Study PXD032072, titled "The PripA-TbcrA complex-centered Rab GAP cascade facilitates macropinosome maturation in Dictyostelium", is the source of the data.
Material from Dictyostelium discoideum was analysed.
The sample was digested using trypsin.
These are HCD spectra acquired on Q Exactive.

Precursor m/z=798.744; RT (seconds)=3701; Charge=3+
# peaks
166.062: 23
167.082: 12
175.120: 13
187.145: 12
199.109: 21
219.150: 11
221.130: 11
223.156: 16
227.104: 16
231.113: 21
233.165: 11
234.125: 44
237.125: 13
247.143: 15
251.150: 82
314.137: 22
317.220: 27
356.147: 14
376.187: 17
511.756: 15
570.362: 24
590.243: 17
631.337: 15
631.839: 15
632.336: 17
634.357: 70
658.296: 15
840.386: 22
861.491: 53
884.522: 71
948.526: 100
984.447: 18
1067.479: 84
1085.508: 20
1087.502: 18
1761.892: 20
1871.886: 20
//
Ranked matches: {"LHPSEFESGTFTISNLGM[Oxidation]LGIK": "very likely"}
PTMs: oxidation on M18; Molecular formula: C107H168N26O34S; Calculated mass: 2393.1937 Da; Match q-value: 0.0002; Protein: Dihydrolipoyllysine-residue acetyltransferase component of pyruvate dehydrogenase complex, mitochondrial (pdhC, P36413); Position in protein: 540-561; Organism: Dictyostelium discoideum; Stretches of unproven order: L1-H2, P3-E7, S8-G9, F11-I13, N15-L16, G17-L19, G20-K22
Ion assignments: 223.156: a2; 251.150: b2; 314.137: PSE internal; 317.220: y3; 570.362: y6-CH4SO; 634.357: y6; 658.296: b12-H2O(2+); 840.386: b7; 861.491: y8; 884.522: y9-CH4SO; 948.526: y9; 984.447: b9; 1067.479: b10-H2O; 1085.508: b10